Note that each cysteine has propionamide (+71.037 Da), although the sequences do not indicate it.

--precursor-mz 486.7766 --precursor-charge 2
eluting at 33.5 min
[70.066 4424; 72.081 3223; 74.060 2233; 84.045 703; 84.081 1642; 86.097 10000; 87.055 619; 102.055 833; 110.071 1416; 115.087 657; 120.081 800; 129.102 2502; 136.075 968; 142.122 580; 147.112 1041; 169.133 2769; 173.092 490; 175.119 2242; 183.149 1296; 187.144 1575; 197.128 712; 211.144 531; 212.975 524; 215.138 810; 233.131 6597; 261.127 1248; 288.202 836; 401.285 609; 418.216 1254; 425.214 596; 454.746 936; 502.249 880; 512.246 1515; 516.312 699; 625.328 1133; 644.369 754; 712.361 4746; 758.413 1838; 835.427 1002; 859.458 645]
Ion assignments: 175.119 [y1 +R], 288.202 [y2 +L], 401.285 [y3 +L], 516.312 [y4 +D], 644.369 [y5 +Q], 758.413 [y6 +N], 859.458 [y7 +T], 215.138 [b2 +LT], 197.128 [b2-H2O], 187.144 [a2], 74.060 [T immonium], 84.045 [Q-NH3 immonium], 86.097 [L/I immonium], 87.055 [N immonium]
Proposed sequence: LTNQDLLR
Reliability: 99%
Mods: none | Elemental formula: C41H73N13O14 | Theoretical neutral mass: 971.5400 Da | Precursor mass error: -1.4 ppm | Share of listed intensity explained: 36% | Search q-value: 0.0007 | Organism: Bos taurus | Order not shown by the fragments: none
Another precursor seems to contribute: M[+15.9949]ISLSYSR [z=2] - 261.127 [b2], 425.214 [y3], 512.246 [y4], 625.328 [y5], 712.361 [y6]

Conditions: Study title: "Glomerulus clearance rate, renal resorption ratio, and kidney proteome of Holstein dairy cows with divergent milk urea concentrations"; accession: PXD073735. Organism: Bos taurus. Recorded for this sample: strain: German Holstein; material: kidney cortex and medulla; medium: total mixed ration, 15% crude protein. Digestion was done with trypsin. Spectra from Q Exactive HF.